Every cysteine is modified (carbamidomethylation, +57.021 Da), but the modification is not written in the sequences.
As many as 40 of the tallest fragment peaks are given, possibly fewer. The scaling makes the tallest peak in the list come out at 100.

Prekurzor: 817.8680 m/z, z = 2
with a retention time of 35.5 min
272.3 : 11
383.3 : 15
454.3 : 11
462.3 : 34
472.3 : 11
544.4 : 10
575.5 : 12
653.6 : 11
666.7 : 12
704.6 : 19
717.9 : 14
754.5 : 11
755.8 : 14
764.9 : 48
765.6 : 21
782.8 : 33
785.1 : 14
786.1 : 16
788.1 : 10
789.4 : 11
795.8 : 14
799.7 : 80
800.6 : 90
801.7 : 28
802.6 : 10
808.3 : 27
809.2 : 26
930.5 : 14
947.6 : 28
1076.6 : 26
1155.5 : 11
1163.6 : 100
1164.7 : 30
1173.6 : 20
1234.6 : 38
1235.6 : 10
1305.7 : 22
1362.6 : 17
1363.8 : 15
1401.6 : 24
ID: EAEAASENEEIDISK (high)
Calculated mass: 1633.7319 Da | Mass error: -6.4 ppm | Explained intensity: 46% | Protein match: FRY like transcription coactivator (Fryl, F8VQ05) | Taxon: Mus musculus | Observed mass: 1633.721 Da
Ions assigned:
272.3 : 11 ?
383.3 : 15 b4-H2O+
454.3 : 11 b5-H2O+
462.3 : 34 y4+
472.3 : 11 b5+
544.4 : 10 ?
575.5 : 12 y5+
653.6 : 11 y12++
666.7 : 12 ?
704.6 : 19 y6+
717.9 : 14 y13++
754.5 : 11 ?
755.8 : 14 ?
764.9 : 48 ?
765.6 : 21 ?
782.8 : 33 ?
785.1 : 14 ?
786.1 : 16 ?
788.1 : 10 ?
789.4 : 11 ?
795.8 : 14 ?
799.7 : 80 ?
800.6 : 90 ?
801.7 : 28 ?
802.6 : 10 ?
808.3 : 27 ?
809.2 : 26 ?
930.5 : 14 y8-NH3+
947.6 : 28 y8+
1076.6 : 26 y9+
1155.5 : 11 b11-H2O+
1163.6 : 100 y10+
1164.7 : 30 y10+ M+1
1173.6 : 20 b11+
1234.6 : 38 y11+
1235.6 : 10 y11+ M+1
1305.7 : 22 y12+
1362.6 : 17 ?
1363.8 : 15 ?
1401.6 : 24 b13+

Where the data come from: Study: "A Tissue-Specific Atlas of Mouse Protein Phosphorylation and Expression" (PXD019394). Species: Mus musculus. Experimental condition: run type: fraction series; material: brain; extract: whole proteome, in-gel tryptic digest; fraction: 2. Protease: trypsin. The fragmentation method was CID, and the measurements were made on LTQ Orbitrap. Low-resolution MS/MS; allow 0.5 m/z on fragment masses.